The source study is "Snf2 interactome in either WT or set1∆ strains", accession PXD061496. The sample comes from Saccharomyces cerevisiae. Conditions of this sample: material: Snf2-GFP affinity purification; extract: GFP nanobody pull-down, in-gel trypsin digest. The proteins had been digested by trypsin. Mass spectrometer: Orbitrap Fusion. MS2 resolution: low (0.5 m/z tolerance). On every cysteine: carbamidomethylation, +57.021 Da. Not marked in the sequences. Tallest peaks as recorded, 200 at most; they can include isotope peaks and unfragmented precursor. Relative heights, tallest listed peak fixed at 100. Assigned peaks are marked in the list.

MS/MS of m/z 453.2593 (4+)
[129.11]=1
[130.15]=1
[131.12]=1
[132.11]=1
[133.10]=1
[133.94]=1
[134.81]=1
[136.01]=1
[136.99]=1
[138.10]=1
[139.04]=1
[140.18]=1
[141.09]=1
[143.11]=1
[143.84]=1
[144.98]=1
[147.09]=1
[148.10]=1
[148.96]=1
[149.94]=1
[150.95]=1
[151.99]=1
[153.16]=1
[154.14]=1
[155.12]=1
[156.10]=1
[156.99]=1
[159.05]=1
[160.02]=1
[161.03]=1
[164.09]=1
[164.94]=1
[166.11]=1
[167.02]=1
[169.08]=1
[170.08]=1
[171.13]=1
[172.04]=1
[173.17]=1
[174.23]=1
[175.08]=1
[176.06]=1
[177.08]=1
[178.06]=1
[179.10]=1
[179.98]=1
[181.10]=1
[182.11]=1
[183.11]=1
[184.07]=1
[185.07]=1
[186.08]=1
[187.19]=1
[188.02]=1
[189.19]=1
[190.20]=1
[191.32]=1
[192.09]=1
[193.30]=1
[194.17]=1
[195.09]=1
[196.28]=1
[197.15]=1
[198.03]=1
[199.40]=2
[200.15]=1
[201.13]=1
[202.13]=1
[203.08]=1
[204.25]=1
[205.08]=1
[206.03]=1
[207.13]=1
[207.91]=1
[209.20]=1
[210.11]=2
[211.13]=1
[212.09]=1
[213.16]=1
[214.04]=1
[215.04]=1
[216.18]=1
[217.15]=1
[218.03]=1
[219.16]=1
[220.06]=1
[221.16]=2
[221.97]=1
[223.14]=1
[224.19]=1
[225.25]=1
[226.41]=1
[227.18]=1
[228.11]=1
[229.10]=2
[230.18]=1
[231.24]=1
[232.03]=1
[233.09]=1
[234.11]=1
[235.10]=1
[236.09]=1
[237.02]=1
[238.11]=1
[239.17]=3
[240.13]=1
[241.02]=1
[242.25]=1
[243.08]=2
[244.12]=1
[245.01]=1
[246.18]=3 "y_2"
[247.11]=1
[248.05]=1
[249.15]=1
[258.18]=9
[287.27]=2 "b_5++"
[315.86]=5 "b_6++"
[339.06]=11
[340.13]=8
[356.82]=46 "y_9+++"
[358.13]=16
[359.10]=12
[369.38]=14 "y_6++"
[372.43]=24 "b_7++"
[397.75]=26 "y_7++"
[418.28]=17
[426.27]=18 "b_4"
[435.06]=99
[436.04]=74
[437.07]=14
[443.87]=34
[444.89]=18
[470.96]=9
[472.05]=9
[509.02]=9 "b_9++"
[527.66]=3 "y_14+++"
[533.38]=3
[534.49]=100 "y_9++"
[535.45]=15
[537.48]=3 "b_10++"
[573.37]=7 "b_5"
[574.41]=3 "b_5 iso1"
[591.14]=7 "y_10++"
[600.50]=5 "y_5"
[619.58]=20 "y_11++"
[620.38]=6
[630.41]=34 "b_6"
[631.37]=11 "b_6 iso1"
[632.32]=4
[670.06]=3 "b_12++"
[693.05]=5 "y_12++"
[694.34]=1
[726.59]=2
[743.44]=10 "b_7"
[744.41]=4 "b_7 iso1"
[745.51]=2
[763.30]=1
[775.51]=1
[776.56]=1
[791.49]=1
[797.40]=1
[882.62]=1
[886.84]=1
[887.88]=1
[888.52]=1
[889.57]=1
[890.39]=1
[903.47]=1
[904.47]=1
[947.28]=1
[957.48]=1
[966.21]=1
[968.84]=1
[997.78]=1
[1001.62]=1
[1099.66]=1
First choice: KTPVFGICLGHQLIAR - 99%
Modifications: only the fixed ones | Molecular formula: C82H136N24O20S | Calculated monoisotopic mass: 1809.0083 Da | Precursor mass error: -0.1 ppm | Matched intensity: 45% | Cleavages seen: 10 of 15 | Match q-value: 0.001 | Protein's organism: Saccharomyces cerevisiae | Precursor neutral mass: 1809.008 Da | Order not shown by the fragments: K1-T2, P3-V4, C8-L9, A15-R16